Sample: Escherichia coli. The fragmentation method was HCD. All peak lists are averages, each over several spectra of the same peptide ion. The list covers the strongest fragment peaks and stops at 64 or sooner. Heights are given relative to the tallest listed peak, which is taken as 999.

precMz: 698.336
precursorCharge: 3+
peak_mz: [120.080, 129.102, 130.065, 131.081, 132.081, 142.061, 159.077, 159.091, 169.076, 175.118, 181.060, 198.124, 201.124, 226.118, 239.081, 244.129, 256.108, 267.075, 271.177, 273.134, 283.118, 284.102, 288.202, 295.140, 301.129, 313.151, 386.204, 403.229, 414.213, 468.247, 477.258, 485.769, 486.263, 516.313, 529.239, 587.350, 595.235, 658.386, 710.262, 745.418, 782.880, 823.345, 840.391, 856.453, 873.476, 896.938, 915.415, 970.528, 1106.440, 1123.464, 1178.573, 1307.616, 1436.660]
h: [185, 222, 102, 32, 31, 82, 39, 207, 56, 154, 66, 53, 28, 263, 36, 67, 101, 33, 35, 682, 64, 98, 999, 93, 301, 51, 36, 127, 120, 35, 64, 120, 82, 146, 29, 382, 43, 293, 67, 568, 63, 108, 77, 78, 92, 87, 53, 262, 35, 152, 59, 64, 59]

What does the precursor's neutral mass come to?
2091.986 Da [(m/z − 1.00728) × 3].

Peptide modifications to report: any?
Yes, it is modified: nitration on Y8.

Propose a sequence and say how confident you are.
NWIDKEEY(no2)PQSAAIDLR, confident

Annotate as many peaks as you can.
131.081 [internal SA-CO], 159.077 [internal SA], 159.091 [imm. W], 175.118 [y1], 198.124 [internal PQ-CO], 226.118 [internal PQ], 244.129 [internal DK], 271.177 [y2-NH3], 273.134 [a2], 283.118 [b2-H2O], 284.102 [b2-NH3], 288.202 [y2], 295.140 [internal PQS-H2O], 301.129 [b2], 313.151 [internal PQS], 403.229 [y3], 414.213 [b3], 477.258 [y9-NH3++], 485.769 [y9++], 486.263 [y9++ isotope], 516.313 [y4], 529.239 [b4], 587.350 [y5], 595.235 [internal KEEY(no2)], 658.386 [y6], 745.418 [y7], 782.880 [y13++], 840.391 [y14++], 856.453 [y8-NH3], 873.476 [y8], 896.938 [y15++], 915.415 [b7], 970.528 [y9], 1106.440 [b8-NH3], 1123.464 [b8], 1178.573 [y10], 1307.616 [y11], 1436.660 [y12]

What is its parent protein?
Glutamate decarboxylase alpha (gadA, P69908), residues 83 to 99; it is shared, with other genes numbering 1.

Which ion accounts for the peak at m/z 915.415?
The signal at m/z 915.415 corresponds to b7, namely the first 7 residues (NWIDKEE), charge 1+.

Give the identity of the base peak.
m/z 288.202 is y2: the last 2 residues (LR), charge 1+.

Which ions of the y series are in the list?
y1, y2, y3, y4, y5, y6, y7, y8, y9, y10, y11, y12, y13, y14 and y15.